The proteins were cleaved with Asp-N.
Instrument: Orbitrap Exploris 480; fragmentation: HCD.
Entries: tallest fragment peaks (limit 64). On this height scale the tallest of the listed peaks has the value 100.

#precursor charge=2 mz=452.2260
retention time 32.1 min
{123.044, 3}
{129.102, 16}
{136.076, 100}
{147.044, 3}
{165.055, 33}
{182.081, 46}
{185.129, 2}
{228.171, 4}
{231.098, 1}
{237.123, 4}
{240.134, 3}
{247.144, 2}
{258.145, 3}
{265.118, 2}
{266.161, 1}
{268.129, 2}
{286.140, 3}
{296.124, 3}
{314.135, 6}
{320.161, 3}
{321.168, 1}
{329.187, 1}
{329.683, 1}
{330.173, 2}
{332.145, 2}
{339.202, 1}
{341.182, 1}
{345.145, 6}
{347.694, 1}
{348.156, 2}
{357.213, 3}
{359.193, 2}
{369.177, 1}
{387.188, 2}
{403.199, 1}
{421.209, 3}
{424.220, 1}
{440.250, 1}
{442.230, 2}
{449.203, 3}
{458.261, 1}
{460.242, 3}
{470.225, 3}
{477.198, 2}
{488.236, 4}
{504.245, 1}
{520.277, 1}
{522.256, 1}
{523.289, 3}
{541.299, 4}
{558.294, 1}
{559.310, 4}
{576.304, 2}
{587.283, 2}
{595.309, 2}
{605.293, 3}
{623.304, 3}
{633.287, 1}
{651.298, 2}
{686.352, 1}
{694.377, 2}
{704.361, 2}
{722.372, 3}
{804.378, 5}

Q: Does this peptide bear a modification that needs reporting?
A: None to report.

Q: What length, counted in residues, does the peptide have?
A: 7 residues.

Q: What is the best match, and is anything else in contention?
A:
1. VKETTYY, firm

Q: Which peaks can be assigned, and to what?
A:
* 136.076 = imm Y
* 182.081 = y1
* 228.171 = b2
* 231.098 = internal ET
* 237.123 = internal TY-CO
* 240.134 = internal KE-H2O
* 258.145 = internal KE
* 265.118 = internal TY
* 314.135 = internal ETT-H2O
* 332.145 = internal ETT
* 339.202 = b3-H2O
* 341.182 = internal KET-H2O
* 345.145 = y2
* 357.213 = b3
* 359.193 = internal KET
* 440.250 = b4-H2O
* 458.261 = b4
* 460.242 = internal KETT
* 541.299 = b5-H2O
* 559.310 = b5
* 694.377 = a6
* 704.361 = b6-H2O
* 722.372 = b6
* 804.378 = y6

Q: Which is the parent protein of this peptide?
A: DnaJ homolog subfamily A member 1 (LOC113500490, A0A7E5W8U8), residues 2 to 8.

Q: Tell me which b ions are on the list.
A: b2, b3, b4, b5 and b6.